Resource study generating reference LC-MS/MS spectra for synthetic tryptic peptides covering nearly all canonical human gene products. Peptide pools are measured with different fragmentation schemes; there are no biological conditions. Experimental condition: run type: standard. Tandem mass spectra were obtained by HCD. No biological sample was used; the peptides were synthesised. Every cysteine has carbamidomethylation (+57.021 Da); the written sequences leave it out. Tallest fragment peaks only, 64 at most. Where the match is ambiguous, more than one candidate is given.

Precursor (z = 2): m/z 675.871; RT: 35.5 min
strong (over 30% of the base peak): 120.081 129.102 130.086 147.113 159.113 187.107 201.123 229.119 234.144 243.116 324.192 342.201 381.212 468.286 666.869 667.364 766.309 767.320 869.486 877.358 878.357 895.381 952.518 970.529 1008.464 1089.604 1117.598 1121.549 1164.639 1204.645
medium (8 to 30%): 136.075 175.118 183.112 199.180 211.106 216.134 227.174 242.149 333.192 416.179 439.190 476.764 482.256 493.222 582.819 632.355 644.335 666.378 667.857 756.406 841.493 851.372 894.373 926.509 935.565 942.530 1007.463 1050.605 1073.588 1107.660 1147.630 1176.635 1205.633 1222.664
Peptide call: SVNDLRALTFSK [0.99]
Neutral mass: 1349.727 Da | Stretches of unproven order: L5-R6
Peak labels: 120.081: immonium F | 129.102: y1-H2O | 130.086: y1-NH3 | 147.113: y1 | 159.113: a2 | 187.107: b2 | 201.123: int. DL-CO | 216.134: y2-H2O | 229.119: int. DL | 234.144: y2 | 381.212: y3 | 416.179: b4 | 468.286: y8++ | 476.764: b9-H2O++ | 482.256: y4 | 582.819: y10++ | 632.355: y11++ | 666.378: y6 | 666.869: precursor-H2O++ | 667.364: precursor-NH3++ | 756.406: b7 | 841.493: a8 | 869.486: b8 | 935.565: y8 | 942.530: a9 | 952.518: b9-H2O | 970.529: b9 | 1050.605: y9 | 1089.604: a10 | 1117.598: b10 | 1164.639: y10 | 1176.635: a11 | 1204.645: b11